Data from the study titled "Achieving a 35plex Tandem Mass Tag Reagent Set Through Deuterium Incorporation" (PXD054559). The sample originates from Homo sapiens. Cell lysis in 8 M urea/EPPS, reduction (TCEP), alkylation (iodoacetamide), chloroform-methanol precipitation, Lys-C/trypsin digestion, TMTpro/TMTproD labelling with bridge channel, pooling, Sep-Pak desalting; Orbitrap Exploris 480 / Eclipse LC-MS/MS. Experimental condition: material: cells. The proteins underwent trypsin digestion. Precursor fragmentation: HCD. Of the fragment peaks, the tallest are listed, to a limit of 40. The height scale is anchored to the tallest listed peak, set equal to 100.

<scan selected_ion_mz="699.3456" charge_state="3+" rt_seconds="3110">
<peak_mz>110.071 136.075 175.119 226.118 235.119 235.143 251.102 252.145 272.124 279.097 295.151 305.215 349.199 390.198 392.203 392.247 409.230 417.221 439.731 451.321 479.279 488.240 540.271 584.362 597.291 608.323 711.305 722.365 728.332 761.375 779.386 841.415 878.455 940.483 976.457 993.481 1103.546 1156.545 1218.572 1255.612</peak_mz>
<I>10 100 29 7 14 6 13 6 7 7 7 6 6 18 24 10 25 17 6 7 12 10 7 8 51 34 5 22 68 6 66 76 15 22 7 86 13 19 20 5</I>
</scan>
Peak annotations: 175.119 y1 +R; 409.230 y3 +PH; 540.271 y4 +M; 597.291 y5 +G; 728.332 y6 +M; 841.415 y7 +I; 940.483 y8 +V; 1103.546 y9 +Y; 1218.572 y10 +D; 392.247 b1 +[TMTpro]-S; 479.279 b2 +S; 608.323 b3 +E; 722.365 b4 +N; 779.386 b5 +G; 878.455 b6 +V; 993.481 b7 +D; 1156.545 b8 +Y; 1255.612 b9 +V; 295.151 y2-NH3; 392.203 y3-NH3; 711.305 y6-NH3; 761.375 b5-H2O; 976.457 b7-NH3; 235.119 int(PH); 251.102 int(DY-CO); 272.124 int(GVD); 279.097 int(DY); 110.071 imm. H; 136.075 imm. Y; 305.215 cleaved tag
Matches:
1. [TMTpro]-SSENGVDYVIMGMPHR | 0.99
Modifications: a TMTpro tag on the N-terminus | Theoretical neutral mass: 2095.0151 Da | Precursor mass error: -0.1 ppm | Backbone bonds with an ion: 14 of 15 | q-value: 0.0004 | Precursor neutral mass: 2095.015 Da | Order taken from the database: P14-H15